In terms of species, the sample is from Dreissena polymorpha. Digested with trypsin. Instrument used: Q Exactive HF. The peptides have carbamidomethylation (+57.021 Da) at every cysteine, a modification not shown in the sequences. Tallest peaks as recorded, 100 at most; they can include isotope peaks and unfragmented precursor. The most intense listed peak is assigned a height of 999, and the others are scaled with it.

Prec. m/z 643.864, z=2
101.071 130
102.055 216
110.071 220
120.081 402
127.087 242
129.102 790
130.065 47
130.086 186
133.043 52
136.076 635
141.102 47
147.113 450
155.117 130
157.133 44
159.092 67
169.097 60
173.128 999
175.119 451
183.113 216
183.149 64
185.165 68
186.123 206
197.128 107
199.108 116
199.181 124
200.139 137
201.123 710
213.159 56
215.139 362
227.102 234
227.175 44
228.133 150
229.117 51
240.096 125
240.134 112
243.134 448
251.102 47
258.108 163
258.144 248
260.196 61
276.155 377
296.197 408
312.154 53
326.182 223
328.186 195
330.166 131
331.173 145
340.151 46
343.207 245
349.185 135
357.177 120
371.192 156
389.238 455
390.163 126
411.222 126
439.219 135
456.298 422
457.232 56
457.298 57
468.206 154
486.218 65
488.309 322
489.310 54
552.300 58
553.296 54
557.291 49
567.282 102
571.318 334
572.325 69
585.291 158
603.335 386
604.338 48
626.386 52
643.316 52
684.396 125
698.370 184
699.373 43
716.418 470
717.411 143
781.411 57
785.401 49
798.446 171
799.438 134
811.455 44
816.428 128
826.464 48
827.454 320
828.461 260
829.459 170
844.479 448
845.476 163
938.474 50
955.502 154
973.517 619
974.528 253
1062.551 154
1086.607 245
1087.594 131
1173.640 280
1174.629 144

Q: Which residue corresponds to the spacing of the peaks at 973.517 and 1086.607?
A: Gap of 113.090 observed, consistent with residue mass 113.084 for leucine or isoleucine (L/I).

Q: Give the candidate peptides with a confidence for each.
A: LSLEQLDVIEK
Match probability: 99%

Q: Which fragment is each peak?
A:
147.113: y1
276.155: y2
389.238: y3
488.309: y4
603.335: y5
716.418: y6
844.479: y7
973.517: y8
1086.607: y9
1173.640: y10
201.123: b2
571.318: b5
684.396: b6
129.102: y1-H2O
130.086: y1-NH3
258.144: y2-H2O
826.464: y7-H2O
827.454: y7-NH3
955.502: y8-H2O
183.113: b2-H2O
296.197: b3-H2O
553.296: b5-H2O
781.411: b7-H2O
173.128: a2
185.165: internal VI-CO
213.159: internal VI
215.139: internal LE-CO
229.117: internal LD
240.096: internal EQ-H2O
243.134: internal LE
258.108: internal EQ
312.154: internal SLE-H2O
328.186: internal LDV
330.166: internal SLE
357.177: internal QLD
371.192: internal LEQ
457.232: internal DVIE
486.218: internal EQLD
101.071: Imm-Q
102.055: Imm-E
489.310: y4 M+1
572.325: b5 M+1
604.338: y5 M+1
828.461: y7-NH3 M+1
829.459: y7-NH3 M+2
845.476: y7 M+1
974.528: y8 M+1

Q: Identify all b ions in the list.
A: b2, b5 and b6.

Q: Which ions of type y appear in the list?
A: y1, y2, y3, y4, y5, y6, y7, y8, y9 and y10.

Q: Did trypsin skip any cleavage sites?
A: No missed sites.